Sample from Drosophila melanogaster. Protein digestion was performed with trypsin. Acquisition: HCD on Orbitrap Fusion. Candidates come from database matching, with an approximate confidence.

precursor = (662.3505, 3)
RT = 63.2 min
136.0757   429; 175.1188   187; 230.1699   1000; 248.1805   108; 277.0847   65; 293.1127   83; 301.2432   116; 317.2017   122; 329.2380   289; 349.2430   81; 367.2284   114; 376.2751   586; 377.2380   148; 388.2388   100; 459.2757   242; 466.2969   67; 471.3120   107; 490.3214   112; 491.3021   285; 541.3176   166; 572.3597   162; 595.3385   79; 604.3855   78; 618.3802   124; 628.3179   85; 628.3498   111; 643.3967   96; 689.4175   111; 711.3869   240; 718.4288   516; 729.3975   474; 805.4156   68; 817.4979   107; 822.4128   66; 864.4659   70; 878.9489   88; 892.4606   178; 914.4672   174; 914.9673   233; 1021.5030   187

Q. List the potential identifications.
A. [TMT6plex]-VPDSTYEM[Oxidation]VGGLDK[TMT6plex], almost certain, 99%

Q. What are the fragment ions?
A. 230.1699 (intact tag), 376.2751 (y1), 718.4288 (y5), 729.3975 (b5), 136.0757 (imm(Y)), 329.2380 (b1), 491.3021 (y2), 711.3869 (b5-H2O), 1021.5030 (b7), 892.4606 (b6), 541.3176 (b3), 301.2432 (a1), 628.3498 (b4), 817.4979 (y6), 643.3967 (y4-H2O), 293.1127 (internal YE), 604.3855 (y3), 864.4659 (a6), 277.0847 (internal EM[Oxidation])

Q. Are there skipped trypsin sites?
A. The peptide contains none.

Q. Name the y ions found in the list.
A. y1, y2, y3, y5 and y6.

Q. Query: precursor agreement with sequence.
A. Theory gives m/z 662.3482; the error is then +3.4 ppm.